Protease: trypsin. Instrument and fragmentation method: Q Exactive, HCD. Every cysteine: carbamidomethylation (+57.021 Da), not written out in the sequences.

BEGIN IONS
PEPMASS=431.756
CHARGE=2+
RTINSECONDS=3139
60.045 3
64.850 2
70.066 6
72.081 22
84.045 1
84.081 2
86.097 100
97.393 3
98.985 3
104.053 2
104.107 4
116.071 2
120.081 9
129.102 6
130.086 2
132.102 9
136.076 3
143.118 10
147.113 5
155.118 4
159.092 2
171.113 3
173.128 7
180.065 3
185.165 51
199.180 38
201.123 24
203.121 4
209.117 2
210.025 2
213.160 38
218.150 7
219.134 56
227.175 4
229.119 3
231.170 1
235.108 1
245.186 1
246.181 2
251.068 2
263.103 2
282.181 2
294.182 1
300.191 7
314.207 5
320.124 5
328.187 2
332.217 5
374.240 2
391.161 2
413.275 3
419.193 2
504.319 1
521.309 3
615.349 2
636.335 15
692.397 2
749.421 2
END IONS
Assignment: LIDFGVAK (strong)
Modified residues: none
Formula: C41H67N9O11
Calculated monoisotopic mass: 861.4960 Da
Matched intensity: 55%
Backbone bonds with an ion: 6 of 7
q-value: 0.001
Neutral mass: 861.497 Da
Order taken from the database: G5-V6
Assignments:
72.08 V immonium
84.08 K-NH3 immonium
86.10 L/I immonium
120.08 F immonium
129.10 y1-H2O
130.09 y1-NH3
143.12 internal-VA-CO
147.11 y1
171.11 internal-VA
199.18 a2
201.12 y2-NH3
218.15 y2
227.18 b2
229.12 internal-ID
235.11 internal-DF-CO
263.10 internal-DF
300.19 y3-NH3
314.21 a3
320.12 internal-DFG
374.24 y4
419.19 internal-DFGV
521.31 y5
636.34 y6
749.42 y7